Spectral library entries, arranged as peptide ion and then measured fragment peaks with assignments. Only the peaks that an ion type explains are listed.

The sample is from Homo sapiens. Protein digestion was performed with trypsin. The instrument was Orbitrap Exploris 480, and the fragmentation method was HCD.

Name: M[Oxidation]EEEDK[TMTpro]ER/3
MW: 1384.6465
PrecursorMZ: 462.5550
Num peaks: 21
112.087 104 Imm-R-NH3
158.092 146 y1-NH3
175.119 999 y1
213.087 194 b2-CH4SO
249.090 369 a2
259.074 107 b2-H2O
277.085 108 b2
286.150 83 y2-H2O
304.161 302 y2
305.214 219 intact tag
342.129 112 b3-CH4SO
368.735 723 y3++
426.248 621 y4++
441.222 388 p-CH4SO+++
481.764 363 y5-H2O++
490.769 911 y5++
546.285 253 y6-H2O++
555.290 896 y6++
610.806 390 y7-H2O++
619.811 382 y7++
1082.492 76 b6
Estimated probability: 99%

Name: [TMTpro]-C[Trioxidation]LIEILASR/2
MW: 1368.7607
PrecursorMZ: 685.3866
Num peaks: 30
112.087 30 Imm-R-NH3
158.092 80 y1-NH3
175.119 345 y1
199.180 43 int(LI-CO)
227.175 23 int(LI)
243.134 93 int(IE)
245.124 90 y2-NH3
262.151 187 y2
305.214 372 intact tag
315.176 25 y3-H2O
316.161 54 y3-NH3
333.188 332 y3
356.217 122 int(LIE)
429.244 62 y4-NH3
446.271 454 y4
456.207 455 b1
469.301 48 int(LIEI)
541.297 57 a2
559.355 593 y5
569.292 312 b2
654.382 38 a3
670.388 86 y6-H2O
682.376 76 b3
688.397 988 y6
783.473 58 y7-H2O
801.481 904 y7
811.419 73 b4
896.553 80 y8-H2O
897.542 31 y8-NH3
914.564 999 y8
Estimated probability: 90%

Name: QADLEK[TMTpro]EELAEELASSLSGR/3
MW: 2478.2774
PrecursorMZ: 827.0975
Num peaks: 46
172.108 278 a2
175.119 279 y1
182.092 123 b2-H2O
183.076 165 b2-NH3
200.103 269 b2
201.087 113 int(AE)
201.123 173 int(SL)
232.140 125 y2
241.082 104 int(EE-H2O)
243.134 131 int(LE)
259.092 180 int(EE)
297.119 255 b3-H2O
298.103 157 b3-NH3
305.214 555 intact tag
315.130 303 b3
319.172 167 y3
410.202 97 b4-H2O
411.187 222 b4-NH3
486.278 99 b6-H2O++
486.769 107 b6-NH3++
519.288 183 y5
539.245 124 b5-H2O
550.797 142 b7-H2O++
562.351 516 int(EK[TMTpro])
606.320 452 y6
615.319 234 b8-H2O++
677.356 722 y7
691.393 468 int(EK[TMTpro]E)
790.440 522 y8
804.477 163 int(LEK[TMTpro]E)
820.437 159 int(EK[TMTpro]EE)
821.427 139 p-NH3+++
919.483 533 y9
962.021 158 y15++
972.532 190 b6-NH3
1026.542 165 y16++
1030.512 126 y10-H2O
1048.526 577 y10
1083.084 114 y17++
1101.569 196 b7-NH3
1119.563 999 y11
1140.600 120 y18++
1230.612 159 b8-NH3
1232.648 579 y12
1361.689 198 y13
1490.726 128 y14
Estimated probability: 99%